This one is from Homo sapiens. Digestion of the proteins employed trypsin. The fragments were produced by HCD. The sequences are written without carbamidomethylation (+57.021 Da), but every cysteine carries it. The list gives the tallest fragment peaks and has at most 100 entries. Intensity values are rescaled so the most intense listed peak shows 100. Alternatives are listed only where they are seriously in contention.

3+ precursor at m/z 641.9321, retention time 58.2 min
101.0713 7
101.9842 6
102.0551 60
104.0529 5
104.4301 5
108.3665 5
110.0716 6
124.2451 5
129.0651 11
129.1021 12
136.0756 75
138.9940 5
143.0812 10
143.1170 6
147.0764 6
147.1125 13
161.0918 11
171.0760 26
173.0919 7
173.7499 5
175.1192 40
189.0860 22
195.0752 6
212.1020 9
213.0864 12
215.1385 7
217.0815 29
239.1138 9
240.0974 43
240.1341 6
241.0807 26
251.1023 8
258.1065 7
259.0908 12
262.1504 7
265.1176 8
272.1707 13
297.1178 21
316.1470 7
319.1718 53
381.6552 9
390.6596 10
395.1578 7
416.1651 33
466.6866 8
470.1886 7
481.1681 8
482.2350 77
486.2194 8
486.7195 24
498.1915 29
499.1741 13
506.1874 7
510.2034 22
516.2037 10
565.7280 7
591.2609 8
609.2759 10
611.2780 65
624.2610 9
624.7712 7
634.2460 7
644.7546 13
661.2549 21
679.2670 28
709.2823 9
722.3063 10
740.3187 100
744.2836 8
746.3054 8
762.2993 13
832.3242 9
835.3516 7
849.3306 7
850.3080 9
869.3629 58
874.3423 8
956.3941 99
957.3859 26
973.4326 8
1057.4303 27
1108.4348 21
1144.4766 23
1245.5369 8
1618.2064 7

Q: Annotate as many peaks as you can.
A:
- 101.07: a1
- 102.06: immonium E
- 136.08: immonium Y
- 161.09: int. TS-CO
- 171.08: int. TS-H2O
- 175.12: y1
- 189.09: int. TS
- 217.08: int. SE
- 239.11: b2-H2O
- 240.10: b2-NH3
- 241.08: int. EE-H2O
- 259.09: int. EE
- 262.15: y2
- 265.12: int. YT
- 297.12: b3-NH3
- 319.17: y3
- 470.19: y8-NH3 2+
- 482.24: y4
- 498.19: b5-H2O
- 499.17: b5-NH3
- 516.20: b5
- 611.28: y5
- 661.25: b6-H2O
- 679.27: b6
- 722.31: y6-H2O
- 740.32: y6
- 849.33: b8-H2O
- 869.36: y7
- 956.39: y8
- 1144.48: y10

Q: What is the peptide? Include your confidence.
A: QQGSDYTSTSEEEYGSR [high]

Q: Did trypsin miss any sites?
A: There are none.

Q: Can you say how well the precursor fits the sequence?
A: Computed m/z 641.9328, giving -1.1 ppm error.

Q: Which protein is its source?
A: Centrosomal protein of 170 kDa protein B (CEP170B, Q9Y4F5), residues 1252 to 1268.

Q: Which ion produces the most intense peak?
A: At m/z 740.3187: y6, corresponding to the last 6 residues (EEYGSR), charge 1+.